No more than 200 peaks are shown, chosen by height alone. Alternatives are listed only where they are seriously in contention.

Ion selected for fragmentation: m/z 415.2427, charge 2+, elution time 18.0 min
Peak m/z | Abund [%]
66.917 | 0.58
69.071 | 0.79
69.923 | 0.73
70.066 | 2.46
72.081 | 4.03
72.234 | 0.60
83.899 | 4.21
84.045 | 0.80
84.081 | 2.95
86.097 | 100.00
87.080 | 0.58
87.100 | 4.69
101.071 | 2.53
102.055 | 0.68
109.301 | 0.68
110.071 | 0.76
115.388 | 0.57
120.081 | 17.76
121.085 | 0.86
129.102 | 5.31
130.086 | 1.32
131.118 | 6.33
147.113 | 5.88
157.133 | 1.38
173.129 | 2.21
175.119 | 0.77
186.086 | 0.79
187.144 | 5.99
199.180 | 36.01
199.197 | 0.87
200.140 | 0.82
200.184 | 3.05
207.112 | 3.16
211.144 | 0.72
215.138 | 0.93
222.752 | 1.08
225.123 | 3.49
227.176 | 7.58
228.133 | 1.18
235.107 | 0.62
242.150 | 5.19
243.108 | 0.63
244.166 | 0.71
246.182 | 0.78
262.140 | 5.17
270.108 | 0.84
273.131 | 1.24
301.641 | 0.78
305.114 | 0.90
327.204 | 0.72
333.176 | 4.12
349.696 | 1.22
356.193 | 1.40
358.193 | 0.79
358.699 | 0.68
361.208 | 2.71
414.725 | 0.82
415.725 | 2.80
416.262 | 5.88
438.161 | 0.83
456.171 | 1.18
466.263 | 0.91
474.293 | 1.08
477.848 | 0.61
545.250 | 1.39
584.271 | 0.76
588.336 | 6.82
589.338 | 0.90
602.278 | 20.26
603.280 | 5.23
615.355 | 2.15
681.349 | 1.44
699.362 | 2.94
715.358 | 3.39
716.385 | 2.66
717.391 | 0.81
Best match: IQNLVDK
ID confidence: secure
PTMs: none
Monoisotopic mass: 828.4705 Da
Backbone bonds with an ion: 5 of 6
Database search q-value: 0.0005
Species: Psylliodes chrysocephalus
Order not shown by the fragments: I1-Q2
Fragment annotation: 72.081 V immonium, 84.045 Q-NH3 immonium, 84.081 K-NH3 immonium, 86.097 L/I immonium, 87.100 L/I immonium isotope, 101.071 Q immonium, 129.102 y1-H2O+, 130.086 y1-NH3+, 147.113 y1+, 200.140 int(NL-CO), 225.123 b2-NH3+, 228.133 int(NL), 242.150 b2+, 243.108 int(QN), 262.140 y2+, 327.204 int(NLV), 349.696 y6-H2O++, 356.193 b3+, 361.208 y3+, 474.293 y4+, 588.336 y5+, 589.338 y5+ isotope, 699.362 y6-NH3+

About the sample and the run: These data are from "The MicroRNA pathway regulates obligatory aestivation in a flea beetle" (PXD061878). Organism of origin: Psylliodes chrysocephalus. Conditions of this sample: material: whole body, adult females (pool of 4). The proteins underwent trypsin digestion. Data were collected with HCD fragmentation on Q Exactive.